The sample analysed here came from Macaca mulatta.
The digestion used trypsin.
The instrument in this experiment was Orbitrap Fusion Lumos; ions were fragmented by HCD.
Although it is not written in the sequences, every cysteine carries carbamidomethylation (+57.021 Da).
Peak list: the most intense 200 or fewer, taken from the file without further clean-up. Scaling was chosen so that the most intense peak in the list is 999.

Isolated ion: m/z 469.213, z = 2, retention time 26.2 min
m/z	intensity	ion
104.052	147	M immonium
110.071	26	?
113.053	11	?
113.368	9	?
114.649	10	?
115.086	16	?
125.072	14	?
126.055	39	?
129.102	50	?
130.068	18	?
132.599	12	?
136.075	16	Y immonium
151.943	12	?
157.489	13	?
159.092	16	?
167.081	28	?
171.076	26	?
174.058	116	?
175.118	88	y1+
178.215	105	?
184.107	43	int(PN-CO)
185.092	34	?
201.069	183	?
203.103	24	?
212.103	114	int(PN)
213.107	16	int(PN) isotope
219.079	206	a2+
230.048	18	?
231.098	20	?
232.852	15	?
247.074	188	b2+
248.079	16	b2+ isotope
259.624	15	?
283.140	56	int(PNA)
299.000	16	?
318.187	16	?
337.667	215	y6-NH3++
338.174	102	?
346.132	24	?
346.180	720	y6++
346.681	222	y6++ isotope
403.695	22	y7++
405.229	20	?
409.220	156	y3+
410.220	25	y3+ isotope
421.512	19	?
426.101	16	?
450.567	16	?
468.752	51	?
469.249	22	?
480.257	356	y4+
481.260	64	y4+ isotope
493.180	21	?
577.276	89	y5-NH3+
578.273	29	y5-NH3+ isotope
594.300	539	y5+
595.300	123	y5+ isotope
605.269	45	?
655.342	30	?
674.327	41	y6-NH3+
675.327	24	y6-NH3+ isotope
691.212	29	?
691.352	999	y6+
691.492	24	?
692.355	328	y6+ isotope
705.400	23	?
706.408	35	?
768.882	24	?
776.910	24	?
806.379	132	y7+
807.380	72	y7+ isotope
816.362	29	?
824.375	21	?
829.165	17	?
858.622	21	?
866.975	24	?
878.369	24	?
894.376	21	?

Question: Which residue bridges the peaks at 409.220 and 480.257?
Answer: The gap is 71.037, which matches alanine (A), residue mass 71.037.

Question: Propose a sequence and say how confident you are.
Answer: MDPNAAYR - 99%